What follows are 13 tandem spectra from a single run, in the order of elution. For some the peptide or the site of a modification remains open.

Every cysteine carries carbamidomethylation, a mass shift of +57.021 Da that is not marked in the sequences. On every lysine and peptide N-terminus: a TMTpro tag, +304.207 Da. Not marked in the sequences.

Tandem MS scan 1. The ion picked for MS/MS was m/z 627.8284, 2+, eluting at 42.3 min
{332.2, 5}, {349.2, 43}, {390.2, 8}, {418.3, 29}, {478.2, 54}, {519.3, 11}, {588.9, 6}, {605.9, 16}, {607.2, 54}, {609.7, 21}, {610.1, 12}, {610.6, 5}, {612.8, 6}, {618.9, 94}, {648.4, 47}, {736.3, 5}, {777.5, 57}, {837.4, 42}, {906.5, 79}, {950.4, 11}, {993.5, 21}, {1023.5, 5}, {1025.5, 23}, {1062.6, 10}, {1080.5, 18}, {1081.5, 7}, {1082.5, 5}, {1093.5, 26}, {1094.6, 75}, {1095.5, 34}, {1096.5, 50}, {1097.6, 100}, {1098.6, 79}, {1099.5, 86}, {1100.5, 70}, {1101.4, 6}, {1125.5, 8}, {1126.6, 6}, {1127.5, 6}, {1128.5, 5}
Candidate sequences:
  LTEEESSR [99%]
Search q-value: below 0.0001 | Precursor neutral mass: 1253.642 Da
Marked peaks:
332.2 y3-NH3+
349.2 y3+
390.2 a1+
418.3 b1+
478.2 y4+
519.3 b2+
607.2 y5+
618.9 precursor-H2O++
648.4 b3+
736.3 y6+
777.5 b4+
837.4 y7+
906.5 b5+
993.5 b6+
1062.6 b7-H2O+
1080.5 b7+
1081.5 b7+ M+1

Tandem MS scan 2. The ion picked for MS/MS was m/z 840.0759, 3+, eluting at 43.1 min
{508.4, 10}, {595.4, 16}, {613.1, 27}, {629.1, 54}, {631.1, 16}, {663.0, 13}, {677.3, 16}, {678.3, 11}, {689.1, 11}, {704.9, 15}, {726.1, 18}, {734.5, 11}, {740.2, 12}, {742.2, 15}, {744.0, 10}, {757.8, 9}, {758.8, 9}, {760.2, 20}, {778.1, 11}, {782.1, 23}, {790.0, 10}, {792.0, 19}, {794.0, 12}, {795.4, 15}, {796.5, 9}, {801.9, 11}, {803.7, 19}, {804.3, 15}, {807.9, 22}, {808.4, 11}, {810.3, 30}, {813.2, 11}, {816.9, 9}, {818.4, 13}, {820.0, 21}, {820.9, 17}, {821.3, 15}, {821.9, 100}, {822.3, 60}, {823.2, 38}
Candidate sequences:
  GDDATSAAGDGDAASATGGASGK [60%]
Precursor neutral mass: 2517.206 Da
Marked peaks:
508.4 y2+
595.4 y3+
704.9 b13++

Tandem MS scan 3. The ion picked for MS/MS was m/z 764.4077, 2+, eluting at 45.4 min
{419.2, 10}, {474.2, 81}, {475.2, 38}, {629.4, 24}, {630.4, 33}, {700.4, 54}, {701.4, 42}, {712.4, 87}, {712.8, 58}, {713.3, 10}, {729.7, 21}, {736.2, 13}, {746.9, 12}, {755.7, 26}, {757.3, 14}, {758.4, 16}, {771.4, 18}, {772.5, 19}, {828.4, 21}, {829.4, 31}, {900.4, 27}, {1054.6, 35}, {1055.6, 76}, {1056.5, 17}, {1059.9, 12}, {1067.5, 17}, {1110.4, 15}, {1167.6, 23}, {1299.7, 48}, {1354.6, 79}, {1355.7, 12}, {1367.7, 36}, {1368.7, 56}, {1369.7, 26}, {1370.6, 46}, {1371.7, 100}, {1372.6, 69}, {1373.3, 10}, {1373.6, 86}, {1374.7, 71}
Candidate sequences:
  GGPIAAGPEPSDR [90%]
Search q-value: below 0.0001 | Precursor neutral mass: 1526.801 Da
Marked peaks:
419.2 b2+
474.2 y4+
629.4 b4+
700.4 b5+
757.3 y7+
771.4 b6+
828.4 y8+
1054.6 b9+

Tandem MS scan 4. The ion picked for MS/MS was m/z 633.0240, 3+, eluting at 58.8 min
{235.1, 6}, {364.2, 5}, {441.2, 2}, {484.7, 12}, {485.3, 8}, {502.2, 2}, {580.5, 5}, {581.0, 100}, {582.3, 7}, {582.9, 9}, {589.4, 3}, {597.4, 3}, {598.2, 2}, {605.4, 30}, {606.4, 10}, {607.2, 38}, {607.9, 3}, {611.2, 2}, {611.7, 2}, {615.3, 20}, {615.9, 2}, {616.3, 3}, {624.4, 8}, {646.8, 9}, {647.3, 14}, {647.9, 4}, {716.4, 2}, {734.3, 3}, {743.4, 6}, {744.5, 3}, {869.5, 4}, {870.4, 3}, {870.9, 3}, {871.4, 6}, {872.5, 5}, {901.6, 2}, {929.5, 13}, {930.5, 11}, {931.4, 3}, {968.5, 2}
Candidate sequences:
  GAAPAAWPHEPGK [90%]
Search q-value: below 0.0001 | Precursor neutral mass: 1896.050 Da
Marked peaks:
484.7 y6++
582.3 b9++
605.4 y3+
606.4 y3+ M+1
647.3 b10++
734.3 y4+
743.4 b6+
744.5 b6+ M+1
871.4 y5+
929.5 b7+
968.5 y6+

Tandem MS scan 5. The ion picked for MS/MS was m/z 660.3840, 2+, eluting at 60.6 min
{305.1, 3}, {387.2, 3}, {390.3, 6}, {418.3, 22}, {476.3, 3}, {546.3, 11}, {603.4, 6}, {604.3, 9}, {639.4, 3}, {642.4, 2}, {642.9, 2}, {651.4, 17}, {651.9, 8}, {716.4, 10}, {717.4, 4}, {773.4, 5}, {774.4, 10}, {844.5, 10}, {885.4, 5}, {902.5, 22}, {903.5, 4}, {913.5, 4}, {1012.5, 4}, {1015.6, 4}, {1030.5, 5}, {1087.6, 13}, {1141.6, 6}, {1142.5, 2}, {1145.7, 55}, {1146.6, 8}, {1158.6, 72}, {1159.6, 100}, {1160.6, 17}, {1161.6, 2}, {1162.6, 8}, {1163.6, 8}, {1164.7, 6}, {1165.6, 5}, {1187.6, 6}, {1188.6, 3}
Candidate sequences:
  LQGLGASVDR [99%]
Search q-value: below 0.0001 | Precursor neutral mass: 1318.753 Da
Marked peaks:
390.3 a1+
418.3 b1+
476.3 y4+
546.3 b2+
603.4 b3+
604.3 y6+
651.4 precursor-H2O++
716.4 b4+
773.4 b5+
774.4 y8+
844.5 b6+
885.4 y9-NH3+
902.5 y9+
913.5 b7-H2O+
1012.5 b8-H2O+
1030.5 b8+
1145.7 b9+
1146.6 b9+ M+1

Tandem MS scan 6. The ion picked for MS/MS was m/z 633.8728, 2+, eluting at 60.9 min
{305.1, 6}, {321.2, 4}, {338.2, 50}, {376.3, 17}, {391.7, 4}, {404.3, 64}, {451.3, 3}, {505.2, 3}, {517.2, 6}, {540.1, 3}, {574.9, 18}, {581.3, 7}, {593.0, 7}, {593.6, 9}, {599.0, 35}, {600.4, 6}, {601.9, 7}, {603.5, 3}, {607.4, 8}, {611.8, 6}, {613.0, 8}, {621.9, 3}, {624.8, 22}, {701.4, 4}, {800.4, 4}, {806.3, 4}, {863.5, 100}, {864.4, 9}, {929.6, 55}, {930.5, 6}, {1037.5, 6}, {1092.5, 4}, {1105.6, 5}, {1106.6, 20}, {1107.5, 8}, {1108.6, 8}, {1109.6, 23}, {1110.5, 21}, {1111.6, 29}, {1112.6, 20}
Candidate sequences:
  VPVTVEYR [99%]
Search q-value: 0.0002 | Precursor neutral mass: 1265.731 Da
Marked peaks:
321.2 y2-NH3+
338.2 y2+
376.3 a1+
404.3 b1+
600.4 b3+
624.8 precursor-H2O++
701.4 b4+
800.4 b5+
863.5 y7+
864.4 y7+ M+1
929.6 b6+
930.5 b6+ M+1
1092.5 b7+

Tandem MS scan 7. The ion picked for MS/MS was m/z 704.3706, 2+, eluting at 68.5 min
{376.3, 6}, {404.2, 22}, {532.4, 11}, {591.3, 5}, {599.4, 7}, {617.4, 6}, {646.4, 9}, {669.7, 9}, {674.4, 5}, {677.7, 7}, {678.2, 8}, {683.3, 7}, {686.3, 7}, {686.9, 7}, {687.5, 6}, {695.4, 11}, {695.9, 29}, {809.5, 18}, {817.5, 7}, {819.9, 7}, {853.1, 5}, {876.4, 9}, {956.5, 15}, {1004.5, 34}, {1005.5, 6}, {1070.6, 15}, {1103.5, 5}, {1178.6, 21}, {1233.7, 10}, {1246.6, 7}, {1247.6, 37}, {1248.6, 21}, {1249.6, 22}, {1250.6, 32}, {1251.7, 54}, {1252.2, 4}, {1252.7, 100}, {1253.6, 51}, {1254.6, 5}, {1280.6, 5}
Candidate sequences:
  VQNYFNYR [99%]
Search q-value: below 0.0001 | Precursor neutral mass: 1406.727 Da
Marked peaks:
376.3 a1+
404.2 b1+
532.4 b2+
599.4 y4+
646.4 b3+
695.4 precursor-H2O++
809.5 b4+
876.4 y6+
956.5 b5+
1004.5 y7+
1005.5 y7+ M+1
1070.6 b6+
1233.7 b7+

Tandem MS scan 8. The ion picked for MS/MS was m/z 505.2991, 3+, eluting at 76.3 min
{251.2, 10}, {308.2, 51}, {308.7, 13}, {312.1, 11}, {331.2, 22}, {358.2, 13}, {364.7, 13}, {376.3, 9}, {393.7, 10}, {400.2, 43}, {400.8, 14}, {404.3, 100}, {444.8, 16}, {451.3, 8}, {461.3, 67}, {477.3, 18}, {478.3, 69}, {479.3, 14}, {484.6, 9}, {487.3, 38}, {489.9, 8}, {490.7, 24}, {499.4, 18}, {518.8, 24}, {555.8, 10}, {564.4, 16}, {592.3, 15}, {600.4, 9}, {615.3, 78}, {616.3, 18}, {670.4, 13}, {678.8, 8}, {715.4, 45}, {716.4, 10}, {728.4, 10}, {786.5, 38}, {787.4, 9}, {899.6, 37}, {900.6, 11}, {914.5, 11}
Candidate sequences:
  VPVDALHFGVR [99%]
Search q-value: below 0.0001 | Precursor neutral mass: 1512.875 Da
Marked peaks:
308.2 y5++
331.2 y3+
364.7 y6++
376.3 a1+
393.7 b5++
400.2 y7++
404.3 b1+
478.3 y4+
479.3 y4+ M+1
499.4 precursor-H2O+++
518.8 b7++
555.8 y10++
592.3 b8++
600.4 b3+
615.3 y5+
616.3 y5+ M+1
670.4 b10++
715.4 b4+
716.4 b4+ M+1
728.4 y6+
786.5 b5+
787.4 b5+ M+1
899.6 b6+
900.6 b6+ M+1
914.5 y8+

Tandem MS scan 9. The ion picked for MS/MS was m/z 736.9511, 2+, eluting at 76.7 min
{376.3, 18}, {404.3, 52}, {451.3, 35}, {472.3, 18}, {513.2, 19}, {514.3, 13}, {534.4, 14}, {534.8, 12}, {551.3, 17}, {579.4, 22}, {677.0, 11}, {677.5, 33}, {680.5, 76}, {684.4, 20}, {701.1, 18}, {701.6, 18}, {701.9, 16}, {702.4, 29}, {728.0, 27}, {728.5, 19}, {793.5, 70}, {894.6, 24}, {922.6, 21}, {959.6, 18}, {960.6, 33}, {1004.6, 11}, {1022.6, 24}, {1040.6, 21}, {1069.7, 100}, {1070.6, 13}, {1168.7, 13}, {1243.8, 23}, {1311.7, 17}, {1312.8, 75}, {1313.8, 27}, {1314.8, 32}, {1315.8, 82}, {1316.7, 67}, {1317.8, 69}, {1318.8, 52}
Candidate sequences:
  VFELTQK [99%]
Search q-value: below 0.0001 | Precursor neutral mass: 1471.888 Da
Marked peaks:
376.3 a1+
404.3 b1+
451.3 y1+
534.4 b2-NH3+
551.3 b2+
579.4 y2+
680.5 y3+ or b3+
728.0 precursor-H2O++
793.5 y4+
894.6 b5+
922.6 y5+
1004.6 b6-H2O+
1022.6 b6+
1069.7 y6+
1070.6 y6+ M+1

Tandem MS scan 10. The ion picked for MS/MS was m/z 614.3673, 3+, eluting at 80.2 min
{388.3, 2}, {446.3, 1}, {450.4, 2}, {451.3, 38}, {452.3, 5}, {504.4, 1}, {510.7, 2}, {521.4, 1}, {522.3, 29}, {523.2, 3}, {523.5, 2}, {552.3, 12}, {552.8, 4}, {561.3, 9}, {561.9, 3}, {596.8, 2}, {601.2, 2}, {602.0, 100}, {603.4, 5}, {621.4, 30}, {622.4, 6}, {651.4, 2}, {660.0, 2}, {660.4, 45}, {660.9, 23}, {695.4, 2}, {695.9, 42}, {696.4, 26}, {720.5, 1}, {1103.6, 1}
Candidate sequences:
  SVAESLETVVAK [90%]
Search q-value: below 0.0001 | Precursor neutral mass: 1840.080 Da
Marked peaks:
451.3 y1+
452.3 y1+ M+1
510.7 b7++
522.3 y2+
523.2 y2+ M+1
552.3 b8-H2O++
561.3 b8++
602.0 b9-H2O++
603.4 y3-H2O+
621.4 y3+
622.4 y3+ M+1
660.4 b10++
695.9 b11++
720.5 y4+

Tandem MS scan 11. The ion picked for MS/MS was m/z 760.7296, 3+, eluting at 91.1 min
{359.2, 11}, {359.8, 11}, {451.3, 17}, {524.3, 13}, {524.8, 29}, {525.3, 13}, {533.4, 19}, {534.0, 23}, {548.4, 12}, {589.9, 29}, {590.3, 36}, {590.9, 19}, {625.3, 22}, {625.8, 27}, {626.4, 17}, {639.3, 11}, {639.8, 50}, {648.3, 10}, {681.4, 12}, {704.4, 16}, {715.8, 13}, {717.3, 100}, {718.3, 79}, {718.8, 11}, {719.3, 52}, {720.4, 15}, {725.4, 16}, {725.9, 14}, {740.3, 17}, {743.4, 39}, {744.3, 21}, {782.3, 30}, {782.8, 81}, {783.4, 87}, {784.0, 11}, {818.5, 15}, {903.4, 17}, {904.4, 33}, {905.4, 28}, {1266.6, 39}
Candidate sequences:
  FGGEVGTLIAQWPPM[Oxidation]GSGR [60%]
Precursor neutral mass: 2279.167 Da
Marked peaks:
359.2 y4-NH3+ or y7++
548.4 b3-H2O+
590.3 b9++
625.8 b10++
715.8 y13++
717.3 y7+
782.8 b12++
903.4 y8+

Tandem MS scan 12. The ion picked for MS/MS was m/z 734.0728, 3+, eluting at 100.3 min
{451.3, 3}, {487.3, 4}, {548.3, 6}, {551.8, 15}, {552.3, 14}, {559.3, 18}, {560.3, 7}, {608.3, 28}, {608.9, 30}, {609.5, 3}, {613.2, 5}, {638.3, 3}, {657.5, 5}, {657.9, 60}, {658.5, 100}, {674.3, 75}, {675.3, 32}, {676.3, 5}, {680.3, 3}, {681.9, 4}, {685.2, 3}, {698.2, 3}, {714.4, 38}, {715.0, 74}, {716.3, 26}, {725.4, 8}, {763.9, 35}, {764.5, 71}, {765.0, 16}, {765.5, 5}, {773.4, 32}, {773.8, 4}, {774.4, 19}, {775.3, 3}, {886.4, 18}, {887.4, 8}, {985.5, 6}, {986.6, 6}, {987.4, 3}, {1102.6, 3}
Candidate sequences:
  DTLPIEELVLVDPATDR [90%]
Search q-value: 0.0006 | Precursor neutral mass: 2199.197 Da
Marked peaks:
551.8 b7++
559.3 y5+
560.3 y5+ M+1
608.3 b8++
657.9 b9++
674.3 y6+
675.3 y6+ M+1
714.4 b10++
764.5 b11++
773.4 y7+
886.4 y8+
887.4 y8+ M+1
985.5 y9+
1102.6 b7+

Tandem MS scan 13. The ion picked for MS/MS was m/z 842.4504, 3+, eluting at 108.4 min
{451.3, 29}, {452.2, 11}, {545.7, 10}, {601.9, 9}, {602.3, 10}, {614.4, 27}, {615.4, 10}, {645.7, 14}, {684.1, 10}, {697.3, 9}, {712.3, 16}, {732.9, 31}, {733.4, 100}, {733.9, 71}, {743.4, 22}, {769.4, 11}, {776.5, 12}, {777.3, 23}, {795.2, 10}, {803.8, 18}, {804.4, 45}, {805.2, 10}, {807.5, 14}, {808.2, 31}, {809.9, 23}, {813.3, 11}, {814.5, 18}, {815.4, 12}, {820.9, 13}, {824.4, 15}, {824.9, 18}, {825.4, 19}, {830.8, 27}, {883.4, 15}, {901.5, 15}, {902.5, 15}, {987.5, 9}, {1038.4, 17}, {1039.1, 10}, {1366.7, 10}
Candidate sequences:
  NGTLAAAGELYGTTSAEYK [90%]
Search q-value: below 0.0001 | Precursor neutral mass: 2524.329 Da
Marked peaks:
451.3 y1+
452.2 y1+ M+1
545.7 b9++
602.3 b10++
614.4 y2+
615.4 y2+ M+1
733.4 a5+
743.4 y3+
813.3 b14++
814.5 y4+
901.5 y5+

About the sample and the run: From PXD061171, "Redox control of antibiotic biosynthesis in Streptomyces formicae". This one is from Streptomyces formicae. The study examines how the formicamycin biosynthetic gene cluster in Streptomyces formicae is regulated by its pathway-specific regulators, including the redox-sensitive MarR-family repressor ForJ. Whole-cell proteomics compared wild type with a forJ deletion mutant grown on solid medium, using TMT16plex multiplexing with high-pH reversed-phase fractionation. Recorded for this sample: material: whole-cell biomass; medium: SFM agar; time: 5 days growth. enzyme=trypsin. Measured on Orbitrap Eclipse (CID). Fragment masses are of low resolution, good to about 0.5 m/z.